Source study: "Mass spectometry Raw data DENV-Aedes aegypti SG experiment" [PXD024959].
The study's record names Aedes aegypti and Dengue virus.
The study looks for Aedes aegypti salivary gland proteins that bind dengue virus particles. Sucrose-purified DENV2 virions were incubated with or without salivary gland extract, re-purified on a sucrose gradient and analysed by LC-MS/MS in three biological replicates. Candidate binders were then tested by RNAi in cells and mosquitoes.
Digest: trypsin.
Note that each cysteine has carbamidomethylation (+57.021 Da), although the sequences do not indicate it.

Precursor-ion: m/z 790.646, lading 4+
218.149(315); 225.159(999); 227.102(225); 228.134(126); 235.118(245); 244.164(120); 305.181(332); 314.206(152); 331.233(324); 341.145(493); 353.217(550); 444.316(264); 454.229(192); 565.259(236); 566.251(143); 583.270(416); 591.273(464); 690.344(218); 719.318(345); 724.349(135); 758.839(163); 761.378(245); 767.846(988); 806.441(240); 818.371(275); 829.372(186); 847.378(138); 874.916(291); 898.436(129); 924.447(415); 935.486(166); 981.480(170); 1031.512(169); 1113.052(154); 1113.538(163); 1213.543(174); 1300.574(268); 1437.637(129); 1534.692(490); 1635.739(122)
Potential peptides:
1. (+26)-VVQPENLEYTIVITPHSGEEHAVGNDTGK | probable
Mods: an acetaldehyde adduct on the N-terminus | Intensity explained: 81% | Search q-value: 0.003 | Neutral mass: 3158.555 Da | Order not shown by the fragments: V1-V2, P4-L7, T10-I11, G18-E20, G24-D26, T27-K29
Annotated peaks:
218.149(315) n/a; 225.159(999) b(2); 227.102(225) int(PE); 228.134(126) int(VQ); 235.118(245) int(PH); 244.164(120) n/a; 305.181(332) y(3); 314.206(152) int(TIV); 331.233(324) n/a; 341.145(493) int(PEN); 353.217(550) b(3); 444.316(264) n/a; 454.229(192) int(VQPE); 565.259(236) n/a; 566.251(143) n/a; 583.270(416) int(PENLE); 591.273(464) y(6); 690.344(218) y(7); 719.318(345) y(14) 2+; 724.349(135) n/a; 758.839(163) y(15)-H2O 2+; 761.378(245) y(8); 767.846(988) y(15) 2+; 806.441(240) b(7); 818.371(275) y(16) 2+; 829.372(186) n/a; 847.378(138) n/a; 874.916(291) y(17) 2+; 898.436(129) y(9); 924.447(415) y(18) 2+; 935.486(166) b(8); 981.480(170) n/a; 1031.512(169) y(20) 2+; 1113.052(154) y(21) 2+; 1113.538(163) n/a; 1213.543(174) y(12); 1300.574(268) y(13); 1437.637(129) y(14); 1534.692(490) y(15); 1635.739(122) y(16)